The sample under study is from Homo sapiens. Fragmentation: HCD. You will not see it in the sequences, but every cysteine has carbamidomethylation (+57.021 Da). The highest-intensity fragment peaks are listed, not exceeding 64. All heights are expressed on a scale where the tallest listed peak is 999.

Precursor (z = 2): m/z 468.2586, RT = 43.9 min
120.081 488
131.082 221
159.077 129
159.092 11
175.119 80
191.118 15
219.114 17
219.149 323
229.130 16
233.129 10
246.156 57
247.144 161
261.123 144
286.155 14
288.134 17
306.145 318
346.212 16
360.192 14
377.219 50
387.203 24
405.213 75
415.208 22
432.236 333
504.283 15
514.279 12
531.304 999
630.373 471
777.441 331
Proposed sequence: SAFVVWAR
Conf.: firm
Modified residues: none; Theoretical neutral mass: 934.5025 Da; Precursor mass error: +0.2 ppm; Matched intensity: 96%; Backbone bonds with an ion: 6 of 7; Taxon: Homo sapiens; Neutral mass: 934.503 Da; Order taken from the database: S1-A2
Ions assigned:
120.081 488 immonium F
131.082 221 a2
159.077 129 b2
159.092 11 immonium W
175.119 80 y1
191.118 15 internal AF-CO
219.114 17 internal AF
219.149 323 internal FV-CO
229.130 16 y2-NH3
233.129 10 none
246.156 57 y2
247.144 161 internal FV
261.123 144 none
286.155 14 internal VW
288.134 17 b3-H2O
306.145 318 b3
346.212 16 internal FVV
360.192 14 none
377.219 50 a4
387.203 24 b4-H2O
405.213 75 b4
415.208 22 y3-NH3
432.236 333 y3
504.283 15 b5
514.279 12 y4-NH3
531.304 999 y4
630.373 471 y5
777.441 331 y6